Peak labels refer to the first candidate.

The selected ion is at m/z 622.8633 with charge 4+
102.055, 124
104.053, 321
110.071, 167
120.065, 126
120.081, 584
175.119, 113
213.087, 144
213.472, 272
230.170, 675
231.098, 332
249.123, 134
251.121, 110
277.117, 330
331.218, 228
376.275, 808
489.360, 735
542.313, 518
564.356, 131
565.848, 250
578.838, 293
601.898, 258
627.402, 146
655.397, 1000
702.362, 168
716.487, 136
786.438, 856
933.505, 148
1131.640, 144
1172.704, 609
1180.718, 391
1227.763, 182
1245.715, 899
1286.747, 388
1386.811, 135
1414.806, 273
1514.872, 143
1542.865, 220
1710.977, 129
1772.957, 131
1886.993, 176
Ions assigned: 102.06 = imm. E, 230.17 = intact tag, 376.28 = y1, 489.36 = y2, 702.36 = b4, 716.49 = y4, 1172.70 = b6, 1286.75 = b7, 1386.81 = a8, 1414.81 = b8, 1514.87 = a9, 1542.87 = b9, 1772.96 = b11, 1886.99 = b12
Sequences that fit: {"[TMT6plex]-QTENLK[TMT6plex]NQQTENLLK[TMT6plex]": "95%"}
Explained intensity: 37%; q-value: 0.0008; Neutral mass: 2487.424 Da; Residues the ladder does not order: Q1-N4, L5-K6, T10-E11

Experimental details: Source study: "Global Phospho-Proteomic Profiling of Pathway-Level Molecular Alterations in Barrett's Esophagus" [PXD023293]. The origin of the sample is Homo sapiens. Conditions of this sample: material: esophageal biopsy; multiplexed: Barrett's esophagus, paired adjacent normal and non-Barrett's control biopsies. The proteins underwent trypsin digestion. Which instrument? Q Exactive HF-X. The peak lists were processed by MaxQuant, which moves fragments of known charge to their 1+ m/z.